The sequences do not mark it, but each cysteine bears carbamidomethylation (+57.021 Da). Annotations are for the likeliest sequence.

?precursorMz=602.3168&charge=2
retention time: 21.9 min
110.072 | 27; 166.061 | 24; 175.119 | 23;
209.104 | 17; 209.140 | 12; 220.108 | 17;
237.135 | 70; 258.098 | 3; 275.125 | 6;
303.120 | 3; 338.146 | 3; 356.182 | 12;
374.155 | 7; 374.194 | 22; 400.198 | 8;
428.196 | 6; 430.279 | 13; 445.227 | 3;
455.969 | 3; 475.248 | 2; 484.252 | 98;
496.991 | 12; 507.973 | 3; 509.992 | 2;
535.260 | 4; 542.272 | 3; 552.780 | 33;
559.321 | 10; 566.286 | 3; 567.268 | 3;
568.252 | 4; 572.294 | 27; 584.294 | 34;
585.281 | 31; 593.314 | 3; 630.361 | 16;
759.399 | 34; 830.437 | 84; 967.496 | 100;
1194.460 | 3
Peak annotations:
| m/z | ion |
|---|---|
| 110.072 | imm. H |
| 175.119 | y1 |
| 209.104 | HA internal |
| 209.140 | a2 |
| 237.135 | b2 |
| 275.125 | HH internal |
| 338.146 | HAE internal |
| 356.182 | b3-H2O |
| 374.194 | b3 |
| 430.279 | y4 |
| 445.227 | b4 |
| 475.248 | y9-H2O(2+) |
| 484.252 | y9(2+) |
| 552.780 | y10(2+) |
| 559.321 | y5 |
| 593.314 | p-H2O(2+) |
| 630.361 | y6 |
| 759.399 | y7 |
| 830.437 | y8 |
| 967.496 | y9 |
ID: VHHAEAEALAR, 0.99
Modifications: none
Formula: C51H82N18O16
Monoisotopic mass: 1202.6156 Da
Precursor error: +2.8 ppm
Intensity explained: 75%
Organism: Homo sapiens
Measured neutral mass: 1202.619 Da
Order not fixed by the main ion series: A8-A10

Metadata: The sample comes from Homo sapiens. The peptide ions were fragmented by HCD.